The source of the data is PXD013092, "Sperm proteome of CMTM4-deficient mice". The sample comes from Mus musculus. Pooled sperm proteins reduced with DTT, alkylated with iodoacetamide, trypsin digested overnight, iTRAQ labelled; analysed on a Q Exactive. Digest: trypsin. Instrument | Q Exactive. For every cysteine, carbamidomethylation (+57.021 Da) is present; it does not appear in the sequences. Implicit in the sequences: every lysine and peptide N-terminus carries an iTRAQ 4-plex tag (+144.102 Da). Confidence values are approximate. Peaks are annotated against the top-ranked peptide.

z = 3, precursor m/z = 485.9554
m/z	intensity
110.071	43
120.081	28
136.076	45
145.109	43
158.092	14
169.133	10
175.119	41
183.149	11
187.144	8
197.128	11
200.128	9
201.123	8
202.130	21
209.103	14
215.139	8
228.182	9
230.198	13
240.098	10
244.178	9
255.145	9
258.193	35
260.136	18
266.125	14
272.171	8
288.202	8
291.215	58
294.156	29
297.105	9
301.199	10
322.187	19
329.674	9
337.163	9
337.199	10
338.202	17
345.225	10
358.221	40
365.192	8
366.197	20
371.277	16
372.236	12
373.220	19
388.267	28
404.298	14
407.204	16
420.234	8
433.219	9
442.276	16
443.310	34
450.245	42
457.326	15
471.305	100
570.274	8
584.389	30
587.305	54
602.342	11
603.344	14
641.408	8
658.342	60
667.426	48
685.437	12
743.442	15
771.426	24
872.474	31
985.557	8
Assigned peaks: 175.12 is y1 | 322.19 is y2 | 450.25 is y3 | 587.31 is y4 | 294.16 is y4(2+) | 658.34 is y5 | 329.67 is y5(2+) | 771.43 is y6 | 872.47 is y7 | 985.56 is y8 | 244.18 is b1 | 358.22 is b2 | 471.31 is b3 | 584.39 is b4 | 685.44 is b5 | 158.09 is y1-17 | 433.22 is y3-17 | 570.27 is y4-17 | 667.43 is b5-18 | 443.31 is a3 | 187.14 is int(LT-28) | 197.13 is int(LT-18) | 209.10 is int(AH) | 215.14 is int(LT) | 266.13 is int(HQ) | 337.16 is int(AHQ) | 110.07 is imm(H) | 120.08 is imm(F) | 145.11 is intact tag
Interpretation: VNLLTLAHQFR
Match probability: 99%
Molecular formula: C64[13C]3H110N19[15N]O16
Theoretical neutral mass: 1454.8480 Da
Intensity explained: 59%
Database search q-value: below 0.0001
Protein: Dynein regulatory complex protein 10 (Iqcd, Q9D3V1)
Location: 136-146
Observed mass: 1454.844 Da
Residues whose order the peaks leave open: none